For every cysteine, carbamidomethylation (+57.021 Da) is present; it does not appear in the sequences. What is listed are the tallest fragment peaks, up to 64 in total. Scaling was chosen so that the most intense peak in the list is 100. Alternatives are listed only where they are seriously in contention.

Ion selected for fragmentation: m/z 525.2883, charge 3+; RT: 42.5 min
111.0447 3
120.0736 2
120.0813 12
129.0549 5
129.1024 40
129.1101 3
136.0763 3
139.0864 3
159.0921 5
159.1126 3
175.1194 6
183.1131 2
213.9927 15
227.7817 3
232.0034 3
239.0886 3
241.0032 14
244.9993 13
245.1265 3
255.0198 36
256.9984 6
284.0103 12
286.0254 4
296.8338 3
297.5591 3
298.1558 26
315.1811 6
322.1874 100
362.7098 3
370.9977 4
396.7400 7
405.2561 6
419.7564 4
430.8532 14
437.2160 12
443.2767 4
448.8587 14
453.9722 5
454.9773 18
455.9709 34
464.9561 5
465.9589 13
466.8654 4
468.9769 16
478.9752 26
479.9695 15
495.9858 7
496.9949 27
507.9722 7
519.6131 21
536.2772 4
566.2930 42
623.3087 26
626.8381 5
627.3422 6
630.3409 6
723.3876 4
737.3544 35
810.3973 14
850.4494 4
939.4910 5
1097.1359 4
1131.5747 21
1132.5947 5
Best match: KWKPPSLNSVDFR (confidence 99%)
Mods: none
Calculated monoisotopic mass: 1572.8413 Da
Precursor error: +1.1 ppm
Intensity explained: 45%
Protein: mRNA-capping enzyme (RNGTT, O60942)
Observed mass: 1572.843 Da
Order taken from the database: P4-S6
Peaks accounted for: 120.0813: imm. F; 159.0921: imm. W; 175.1194: y1; 298.1558: b2-NH3; 315.1811: b2; 322.1874: y2; 362.7098: b6(2+); 437.2160: y3; 443.2767: b3; 519.6131: parent-NH3(3+); 536.2772: y4; 566.2930: y10(2+); 623.3087: y5; 626.8381: b11(2+); 627.3422: b11(2+) 13C; 630.3409: y11(2+); 723.3876: y12(2+); 737.3544: y6; 850.4494: y7; 1131.5747: y10

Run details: Derived from Homo sapiens. Dissociation method: HCD.